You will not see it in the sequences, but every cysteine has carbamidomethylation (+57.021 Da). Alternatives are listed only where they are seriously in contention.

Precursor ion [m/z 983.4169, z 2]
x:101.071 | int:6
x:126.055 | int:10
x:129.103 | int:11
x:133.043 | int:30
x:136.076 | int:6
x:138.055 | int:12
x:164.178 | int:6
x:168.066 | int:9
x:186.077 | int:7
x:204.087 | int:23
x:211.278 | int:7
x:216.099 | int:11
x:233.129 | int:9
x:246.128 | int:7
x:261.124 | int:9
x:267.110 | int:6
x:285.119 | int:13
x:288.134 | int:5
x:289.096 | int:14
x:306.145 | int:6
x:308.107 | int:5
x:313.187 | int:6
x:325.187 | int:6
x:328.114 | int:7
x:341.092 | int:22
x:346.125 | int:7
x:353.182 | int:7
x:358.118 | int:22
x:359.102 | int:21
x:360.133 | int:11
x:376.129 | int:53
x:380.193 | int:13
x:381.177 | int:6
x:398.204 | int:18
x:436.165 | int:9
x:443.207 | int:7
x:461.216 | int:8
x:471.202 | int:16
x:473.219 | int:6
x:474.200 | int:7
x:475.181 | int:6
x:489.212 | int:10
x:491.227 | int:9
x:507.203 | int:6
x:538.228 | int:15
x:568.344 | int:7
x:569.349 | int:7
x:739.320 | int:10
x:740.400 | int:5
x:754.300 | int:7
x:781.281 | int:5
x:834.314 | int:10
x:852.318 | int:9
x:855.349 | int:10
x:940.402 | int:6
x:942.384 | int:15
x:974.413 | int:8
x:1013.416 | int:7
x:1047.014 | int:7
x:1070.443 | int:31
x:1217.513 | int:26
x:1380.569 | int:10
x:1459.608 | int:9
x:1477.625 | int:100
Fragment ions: y5 at 538.228, y7 +TD at 754.300, y8 +T at 855.349, y9 +S at 942.384, y10 +A at 1013.416, y11 +G at 1070.443, y12 +F at 1217.513, y13 +Y at 1380.569, y14 +P at 1477.625, y14(2+) at 739.320, b2 +QS at 216.099, b3 +C at 376.129, b4 +I at 489.212, y1-H2O at 129.103, y14-H2O at 1459.608, b3-H2O at 358.118, b3-NH3 at 359.102, b4-H2O at 471.202, a1 at 101.071, a4 at 461.216, p-H2O(2+) at 974.413, PY-CO internal at 233.129, PY internal at 261.124, imm(C(cam)) at 133.043, imm(Y) at 136.076
Proposed sequence: QSCIPYFGASTTDSCGSK, good, 90%
Modified residues: only the fixed ones; Theoretical neutral mass: 1964.8244 Da; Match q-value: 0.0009; Protein match: PSI domain-containing protein (LOC116306149, A0A6P8IXE6); Position in protein: 142-159; Measured neutral mass: 1964.819 Da; Residues whose order the peaks leave open: Q1-S2, T12-D13, S14-K18

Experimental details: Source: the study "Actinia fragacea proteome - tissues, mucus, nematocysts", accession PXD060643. Species of origin: Actinia fragacea. Experimental condition: extract: SDT buffer protein extract, trypsin digest. Proteins were subjected to digestion with trypsin. Which instrument and fragmentation? Q Exactive HF and HCD.